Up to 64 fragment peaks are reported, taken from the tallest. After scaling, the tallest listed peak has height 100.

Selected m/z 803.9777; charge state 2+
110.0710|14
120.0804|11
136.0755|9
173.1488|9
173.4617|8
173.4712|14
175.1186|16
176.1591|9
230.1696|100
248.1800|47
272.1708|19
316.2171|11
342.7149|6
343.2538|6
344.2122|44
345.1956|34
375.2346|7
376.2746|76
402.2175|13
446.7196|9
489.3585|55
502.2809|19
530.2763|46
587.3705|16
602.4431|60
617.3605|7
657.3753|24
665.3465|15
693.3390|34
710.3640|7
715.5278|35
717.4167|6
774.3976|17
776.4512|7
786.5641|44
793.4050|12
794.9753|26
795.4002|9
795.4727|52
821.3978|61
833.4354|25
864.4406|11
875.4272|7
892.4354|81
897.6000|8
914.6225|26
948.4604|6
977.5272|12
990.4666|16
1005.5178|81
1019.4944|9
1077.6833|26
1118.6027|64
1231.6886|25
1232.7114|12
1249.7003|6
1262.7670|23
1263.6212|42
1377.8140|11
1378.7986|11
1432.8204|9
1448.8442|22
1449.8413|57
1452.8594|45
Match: (tmt)-DGQYQAIILK(tmt)
Estimated confidence: confident, 99%
Alternatives: n/a
PTMs: a TMT 6/10/11-plex tag on the N-terminus and a TMT 6/10/11-plex tag on K10; Elemental formula: C68[13C]8H125N15[15N]2O20; Mass error: -5.4 ppm; Cleavages seen: 9 of 9; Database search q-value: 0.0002; Measured neutral mass: 1605.941 Da
Ions assigned: 136.0755: Y immonium, 230.1696: tag ion, 345.1956: b1, 376.2746: y1, 402.2175: b2, 489.3585: y2, 502.2809: a3, 530.2763: b3, 602.4431: y3, 665.3465: a4, 693.3390: b4, 715.5278: y4, 786.5641: y5, 793.4050: a5, 794.9753: parent-H2O^2, 795.4727: parent-NH3^2, 821.3978: b5, 864.4406: a6, 892.4354: b6, 897.6000: y6-NH3, 914.6225: y6, 977.5272: a7, 1005.5178: b7, 1077.6833: y7, 1118.6027: b8, 1231.6886: b9, 1262.7670: y9

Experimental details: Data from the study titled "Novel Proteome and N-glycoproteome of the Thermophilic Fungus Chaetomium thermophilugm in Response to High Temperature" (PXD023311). The sample was taken from Thermochaetoides thermophila. Sample details: strain: CGMCC 3.17990; material: mycelium; medium: CCM medium; time: 3 days growth; temperature: 30, 50 and 55 °C mixed in one TMT set; fraction: 9. For digestion, trypsin was used. Acquisition details: instrument Q Exactive Plus, fragmentation HCD.